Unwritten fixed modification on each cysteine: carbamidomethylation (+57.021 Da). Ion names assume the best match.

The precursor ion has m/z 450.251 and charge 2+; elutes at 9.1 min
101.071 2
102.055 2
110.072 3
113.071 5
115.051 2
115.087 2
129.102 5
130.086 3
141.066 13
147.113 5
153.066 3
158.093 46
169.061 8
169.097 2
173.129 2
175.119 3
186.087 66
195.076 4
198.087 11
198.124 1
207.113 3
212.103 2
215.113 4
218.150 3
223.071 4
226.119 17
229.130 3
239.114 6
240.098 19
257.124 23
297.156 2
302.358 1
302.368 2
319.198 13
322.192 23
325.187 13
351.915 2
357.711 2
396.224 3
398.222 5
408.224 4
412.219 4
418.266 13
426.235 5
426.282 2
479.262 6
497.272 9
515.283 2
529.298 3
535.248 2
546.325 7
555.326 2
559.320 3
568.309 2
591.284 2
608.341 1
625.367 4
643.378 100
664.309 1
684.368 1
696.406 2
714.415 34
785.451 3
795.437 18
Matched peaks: y1 +K = 147.113, y2 +A = 218.150, y3 +T = 319.198, y4 +V = 418.266, y5 +Q = 546.325, y6 +P = 643.378, y6++ = 322.192, y7 +A = 714.415, y7++ = 357.711, y8 +A = 785.451, b2 +NA = 186.087, b3 +A = 257.124, y1-H2O = 129.102, y1-NH3 = 130.086, y5-NH3 = 529.298, y6-H2O = 625.367, y7-H2O = 696.406, b2-NH3 = 169.061, b3-H2O = 239.114, b3-NH3 = 240.098, a2 = 158.093, a3 = 229.130, int AP = 169.097, int PQ-CO = 198.124, int PQ = 226.119, int APQ = 297.156, int PQV = 325.187, int APQV = 396.224, int PQVT = 426.235, int PQVTA = 497.272, imm Q = 101.071
Interpretation: NAAPQVTAK - 0.99
Mods: none
Calculated mass: 898.4872 Da
Share of listed intensity explained: 79%
Protein's organism: Legionella pneumophila
Observed mass: 898.487 Da
Peptide ends: one end was not made by the enzyme

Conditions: The biological source of the sample is Legionella pneumophila. Proteolysis: trypsin. Instrument used: Q Exactive. Fragmentation used: HCD.